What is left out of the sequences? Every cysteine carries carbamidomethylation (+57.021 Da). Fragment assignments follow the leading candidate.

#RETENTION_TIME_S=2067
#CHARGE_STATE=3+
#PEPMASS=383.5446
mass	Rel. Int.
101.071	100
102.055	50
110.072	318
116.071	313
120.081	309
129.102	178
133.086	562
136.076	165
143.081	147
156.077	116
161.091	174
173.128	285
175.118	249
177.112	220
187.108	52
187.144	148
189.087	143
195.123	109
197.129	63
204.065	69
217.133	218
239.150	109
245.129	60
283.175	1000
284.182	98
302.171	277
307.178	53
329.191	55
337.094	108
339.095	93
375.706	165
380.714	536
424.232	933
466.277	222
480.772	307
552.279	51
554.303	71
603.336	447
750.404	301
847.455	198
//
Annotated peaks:
y(1) +R: 175.118
y(3) +YK: 466.277
y(4) +H: 603.336
y(5) +F: 750.404
y(5)++: 375.706
y(6) +P: 847.455
y(6)++: 424.232
y(7)++ +I: 480.772
b(2) +ST: 189.087
b(3) +I: 302.171
a(2): 161.091
internal-PF-CO: 217.133
internal-PF: 245.129
immonium H: 110.072
immonium F: 120.081
immonium Y: 136.076
Match: STIPFHYKR 99%
Modifications: none
Calculated mass: 1147.6138 Da
Error: -1.6 ppm
Cleavages seen: 6 of 8
Protein: DNA cross-link repair 1A protein (DCLRE1A, Q6PJP8)
Residues: 163-171
Protein's organism: Homo sapiens
Residues whose order the peaks leave open: S1-T2, Y7-K8

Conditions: The analysed material came from Homo sapiens. Experimental condition: strain: HCC1143; material: cells; extract: HLA class I bound peptides (immunoprecipitation); method: Q Exactive. The fragmentation method was HCD.